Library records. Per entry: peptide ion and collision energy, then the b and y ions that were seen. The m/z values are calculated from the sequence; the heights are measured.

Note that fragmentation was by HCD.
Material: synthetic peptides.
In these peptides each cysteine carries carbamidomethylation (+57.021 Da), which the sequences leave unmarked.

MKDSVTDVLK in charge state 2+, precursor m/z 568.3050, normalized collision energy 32
<pre>
1004.562 = 14% y9+,
989.497 = 3% b9+,
876.467 = 100% y8+,
777.345 = 6% b7+,
761.440 = 25% y7+,
674.408 = 8% y6+,
662.318 = 1% b6+,
575.340 = 15% y5+,
561.270 = 2% b5+,
502.785 = 36% y9++,
495.252 = 1% b9++,
474.292 = 5% y4+,
462.202 = 2% b4+,
389.176 = 1% b7++,
375.170 = 13% b3+,
359.265 = 13% y3+,
260.197 = 14% y2+,
260.143 = 17% b2+,
147.113 = 19% y1+
</pre>

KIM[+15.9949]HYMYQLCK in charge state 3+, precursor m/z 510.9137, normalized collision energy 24
<pre>
1005.453 = 11% y7+,
842.390 = 48% y6+,
820.384 = 10% b6+,
711.349 = 100% y5+,
701.819 = 34% y10++,
692.814 = 5% b10++,
689.344 = 17% b5+,
645.277 = 16% y9++,
612.799 = 18% b9++,
571.760 = 8% y8++,
556.257 = 23% b8++,
548.286 = 16% y4+,
526.281 = 46% b4+,
503.230 = 23% y7++,
492.228 = 17% b7++,
420.228 = 23% y3+,
410.696 = 31% b6++,
356.178 = 6% y5++,
345.176 = 42% b5++,
307.143 = 17% y2+,
263.644 = 9% b4++,
147.113 = 27% y1+
</pre>

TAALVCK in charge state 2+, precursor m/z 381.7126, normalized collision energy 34
<pre>
590.333 = 31% y5+,
519.296 = 8% y4+,
406.212 = 37% y3+,
307.143 = 100% y2+,
244.129 = 6% b3+,
173.092 = 50% b2+,
147.113 = 39% y1+
</pre>

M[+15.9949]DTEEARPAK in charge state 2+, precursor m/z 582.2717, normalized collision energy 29
<pre>
901.474 = 42% y8+,
800.426 = 43% y7+,
542.341 = 100% y5+,
451.241 = 34% y8++,
364.117 = 36% b3+,
315.203 = 34% y3+,
263.070 = 53% b2+,
147.113 = 35% y1+
</pre>

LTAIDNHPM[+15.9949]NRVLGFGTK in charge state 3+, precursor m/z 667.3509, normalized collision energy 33
<pre>
1235.656 = 40% y11+,
943.981 = 36% y17++,
893.457 = 100% y16++,
857.938 = 41% y15++,
801.396 = 89% y14++,
774.901 = 5% b14++,
743.883 = 39% y13++,
721.424 = 4% y7+,
686.861 = 41% y12++,
640.314 = 4% b11++,
622.356 = 7% y6+,
618.332 = 91% y11++,
509.272 = 32% y5+,
305.182 = 20% y3+,
286.176 = 13% b3+,
248.160 = 16% y2+,
215.139 = 94% b2+,
147.113 = 44% y1+
</pre>

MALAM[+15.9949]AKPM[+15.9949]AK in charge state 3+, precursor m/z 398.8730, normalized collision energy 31
<pre>
879.443 = 32% y8+,
808.406 = 26% y7+,
661.370 = 53% y6+,
590.333 = 22% y5+,
532.286 = 48% y10++,
496.767 = 51% y9++,
462.238 = 100% y4+,
440.225 = 93% y8++,
404.706 = 50% y7++,
365.185 = 3% y3+,
331.189 = 3% y6++,
316.169 = 3% b3+,
218.150 = 9% y2+,
203.085 = 30% b2+,
147.113 = 26% y1+
</pre>

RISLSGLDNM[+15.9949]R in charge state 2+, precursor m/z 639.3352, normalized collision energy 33
<pre>
1121.562 = 7% y10+,
1103.551 = 4% b10+,
1008.478 = 6% y9+,
956.516 = 16% b9+,
842.473 = 100% b8+,
808.362 = 2% y7+,
727.446 = 12% b7+,
614.362 = 8% b6+,
552.279 = 3% b10++,
551.224 = 3% y4+,
478.762 = 2% b9++,
470.309 = 6% b4+,
436.197 = 41% y3+,
357.224 = 5% b3+,
270.192 = 4% b2+,
175.119 = 33% y1+
</pre>

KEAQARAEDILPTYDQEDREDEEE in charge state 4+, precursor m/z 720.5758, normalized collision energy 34
<pre>
1225.654 = 27% b11+,
1178.444 = 5% y9+,
1112.569 = 21% b10+,
1050.386 = 10% y8+,
999.485 = 24% b9+,
921.343 = 14% y7+,
851.426 = 6% b15++,
806.316 = 4% y6+,
712.381 = 20% b13++,
661.857 = 4% b12++,
613.330 = 100% b11++,
556.788 = 89% b10++,
500.246 = 89% b9++,
475.256 = 3% b13+++,
277.103 = 10% y2+,
258.145 = 5% b2+,
148.060 = 90% y1+
</pre>